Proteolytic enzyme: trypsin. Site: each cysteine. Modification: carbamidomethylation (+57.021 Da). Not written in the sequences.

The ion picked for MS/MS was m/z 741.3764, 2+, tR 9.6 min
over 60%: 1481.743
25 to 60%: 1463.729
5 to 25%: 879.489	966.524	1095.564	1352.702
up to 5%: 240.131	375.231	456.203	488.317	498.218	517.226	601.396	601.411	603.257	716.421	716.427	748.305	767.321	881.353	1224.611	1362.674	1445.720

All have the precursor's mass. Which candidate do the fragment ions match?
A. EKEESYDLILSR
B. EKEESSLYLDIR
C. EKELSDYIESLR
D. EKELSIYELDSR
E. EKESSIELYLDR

Choice A, EKEESYDLILSR.

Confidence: secure, 99%
Ions assigned: 240.131: b2-H2O | 375.231: y3 | 488.317: y4 | 498.218: b4-H2O | 601.396: y5 | 603.257: b5 | 716.427: y6 | 748.305: b6-H2O | 879.489: y7 | 881.353: b7 | 966.524: y8 | 1095.564: y9 | 1224.611: y10 | 1352.702: y11 | 1481.743: prec